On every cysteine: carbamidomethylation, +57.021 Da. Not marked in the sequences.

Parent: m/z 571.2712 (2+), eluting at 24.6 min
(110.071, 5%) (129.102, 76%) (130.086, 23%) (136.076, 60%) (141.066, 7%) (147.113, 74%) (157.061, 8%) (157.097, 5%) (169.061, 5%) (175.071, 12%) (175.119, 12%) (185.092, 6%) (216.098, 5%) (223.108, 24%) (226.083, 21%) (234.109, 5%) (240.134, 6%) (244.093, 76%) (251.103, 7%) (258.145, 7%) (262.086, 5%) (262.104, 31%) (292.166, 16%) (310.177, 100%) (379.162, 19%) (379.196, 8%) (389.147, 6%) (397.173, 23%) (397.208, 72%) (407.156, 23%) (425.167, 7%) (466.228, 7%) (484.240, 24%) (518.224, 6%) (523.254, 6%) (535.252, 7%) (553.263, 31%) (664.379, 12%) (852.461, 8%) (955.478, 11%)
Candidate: [Acetyl]-GSPSTVSSSYK
Confidence in the match: confident
Alternative assignments: nothing close
Modified residues: acetylation on the N-terminus | Elemental formula: C48H76N12O20 | Calculated mass: 1140.5299 Da | Mass error: -1.8 ppm | Matched intensity: 79% | Bond coverage: 5 of 10 | Protein match: Neurofilament medium polypeptide (NEFM, P07197) | Taxon: Homo sapiens | Precursor neutral mass: 1140.528 Da | Order taken from the database: G1-S2, P3-S7
Annotation: y1+ (147.113), y2+ (310.177), y3+ (397.208), y4+ (484.240), y9+ (955.478), y1-H2O+ (129.102), y1-NH3+ (130.086), y2-H2O+ (292.166), y3-H2O+ (379.196), y4-H2O+ (466.228), b2-H2O+ (169.061), b6-H2O+ (553.263), SS-H2O internal (157.061), SP-CO internal (157.097), SS internal (175.071), SP internal (185.092), SY-CO internal (223.108), SSS-H2O internal (244.093), SY internal (251.103), SSS internal (262.104), SSSY internal (425.167), immonium Y (136.076)

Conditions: Organism: Homo sapiens. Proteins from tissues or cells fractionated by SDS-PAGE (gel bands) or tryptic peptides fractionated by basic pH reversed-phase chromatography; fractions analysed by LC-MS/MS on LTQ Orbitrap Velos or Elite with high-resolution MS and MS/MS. The sample: clinical group: histologically normal; time: adult; material: frontal cortex; extract: SDS-PAGE gel protein fractionation; method: gel fractionation, LTQ Orbitrap Elite; fraction: 05. The peptides result from digestion with trypsin. Fragmentation was carried out by HCD.